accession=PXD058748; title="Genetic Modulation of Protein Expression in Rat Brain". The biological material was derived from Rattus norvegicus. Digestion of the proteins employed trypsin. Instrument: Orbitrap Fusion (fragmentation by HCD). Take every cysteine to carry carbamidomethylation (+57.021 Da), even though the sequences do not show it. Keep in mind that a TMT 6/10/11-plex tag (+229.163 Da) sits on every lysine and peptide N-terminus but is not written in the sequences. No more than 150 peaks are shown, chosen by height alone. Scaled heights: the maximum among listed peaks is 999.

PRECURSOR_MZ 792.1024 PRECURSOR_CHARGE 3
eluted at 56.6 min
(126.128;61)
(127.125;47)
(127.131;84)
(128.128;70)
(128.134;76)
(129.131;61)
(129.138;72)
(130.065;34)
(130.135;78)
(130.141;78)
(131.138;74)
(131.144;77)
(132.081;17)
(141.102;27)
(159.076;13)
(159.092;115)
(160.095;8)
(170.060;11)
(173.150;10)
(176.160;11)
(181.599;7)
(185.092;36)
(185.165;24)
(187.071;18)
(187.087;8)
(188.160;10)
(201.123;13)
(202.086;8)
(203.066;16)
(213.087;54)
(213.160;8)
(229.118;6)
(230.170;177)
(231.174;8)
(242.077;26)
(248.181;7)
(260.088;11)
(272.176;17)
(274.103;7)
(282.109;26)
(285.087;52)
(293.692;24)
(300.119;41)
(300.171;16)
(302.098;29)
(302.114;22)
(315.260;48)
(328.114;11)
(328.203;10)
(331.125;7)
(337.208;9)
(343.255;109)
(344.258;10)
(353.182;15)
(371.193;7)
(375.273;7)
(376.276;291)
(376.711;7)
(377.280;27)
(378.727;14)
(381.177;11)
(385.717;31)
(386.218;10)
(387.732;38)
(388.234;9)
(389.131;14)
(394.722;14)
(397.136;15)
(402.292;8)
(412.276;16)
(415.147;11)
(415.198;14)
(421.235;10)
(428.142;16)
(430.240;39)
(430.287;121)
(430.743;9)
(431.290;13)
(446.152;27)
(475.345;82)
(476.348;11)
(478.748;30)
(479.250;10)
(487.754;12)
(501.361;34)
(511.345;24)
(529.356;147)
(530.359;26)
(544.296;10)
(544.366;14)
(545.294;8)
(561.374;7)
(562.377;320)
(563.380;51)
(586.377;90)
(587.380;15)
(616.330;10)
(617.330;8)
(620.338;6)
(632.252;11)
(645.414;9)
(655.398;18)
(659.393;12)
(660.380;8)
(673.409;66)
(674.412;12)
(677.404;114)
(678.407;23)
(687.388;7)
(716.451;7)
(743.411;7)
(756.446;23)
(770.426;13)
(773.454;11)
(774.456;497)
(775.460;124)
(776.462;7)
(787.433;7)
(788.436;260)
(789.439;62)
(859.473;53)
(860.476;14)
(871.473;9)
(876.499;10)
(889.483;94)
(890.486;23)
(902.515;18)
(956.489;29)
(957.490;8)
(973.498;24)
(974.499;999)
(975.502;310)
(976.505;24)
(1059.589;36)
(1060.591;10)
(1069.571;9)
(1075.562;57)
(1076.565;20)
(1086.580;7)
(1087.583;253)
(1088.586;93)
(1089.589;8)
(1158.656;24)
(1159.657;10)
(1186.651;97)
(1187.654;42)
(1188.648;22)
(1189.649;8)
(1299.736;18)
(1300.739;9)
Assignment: ISVGSDADLVIWDPDSVK - high
Modifications: only the fixed ones
Theoretical neutral mass: 2373.2833 Da
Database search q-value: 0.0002
Protein match: Dihydropyrimidinase-related protein 2 (Dpysl2, P47942)
Residues: 401-418
Organism: Rattus norvegicus
Observed mass: 2373.285 Da
What each peak is: y1 376.276, y2 475.345, y3 562.377, y4 677.404, y5 774.456, y5++ 387.732, y6 889.483, y7 1075.562, b1 343.255, b2 430.287, b3 529.356, b4 586.377, b5 673.409, b6 788.436, b7 859.473, b8 974.499, b9 1087.583, b10 1186.651, b11 1299.736, y3-H2O 544.366, y4-H2O 659.393, y4-NH3 660.380, y5-H2O 756.446, y5-H2O++ 378.727, y6-H2O 871.473, b2-H2O 412.276, b3-H2O 511.345, b5-H2O 655.398, b6-H2O 770.426, b8-H2O 956.489, b9-H2O 1069.571, a1 315.260, a2 402.292, a3 501.361, a5 645.414, a9 1059.589, a10 1158.656, prec++ 1187.654, internal DA-CO 159.076, internal DP-CO 185.092, internal LV-CO 185.165, internal DA 187.071, internal DL-CO 201.123, internal SD 203.066, internal DP 213.087, internal LV 213.160, internal DL 229.118, internal GSD-H2O 242.077, internal GSD 260.088, internal IW-CO 272.176, internal SDA 274.103, internal PDS-H2O 282.109, internal PDS 300.119, internal IW 300.171, internal DAD 302.098, internal WD 302.114, internal DPD 328.114, internal GSDA 331.125, internal SDAD 389.131, internal DPDS 415.147, internal IWD 415.198, immonium W 159.092, whole tag 230.170, reporter ion 126.128, reporter ion 127.125, reporter ion 127.131, reporter ion 128.128, reporter ion 128.134, reporter ion 129.131, reporter ion 129.138, reporter ion 130.135, reporter ion 130.141, reporter ion 131.138, reporter ion 131.144, immonium W M+1 160.095, whole tag M+1 231.174, b1 M+1 344.258, y1 M+1 377.280, y5++ M+1 388.234, b2 M+1 431.290, y2 M+1 476.348, b3 M+1 530.359, y3 M+1 563.380, b4 M+1 587.380, b5 M+1 674.412, y4 M+1 678.407, y5 M+1 775.460, y5 M+2 776.462, b6 M+1 789.439, b7 M+1 860.476, y6 M+1 890.486, b8-H2O M+1 957.490, b8 M+1 975.502, b8 M+2 976.505, a9 M+1 1060.591, y7 M+1 1076.565, b9 M+1 1088.586, b9 M+2 1089.589, a10 M+1 1159.657, b11 M+1 1300.739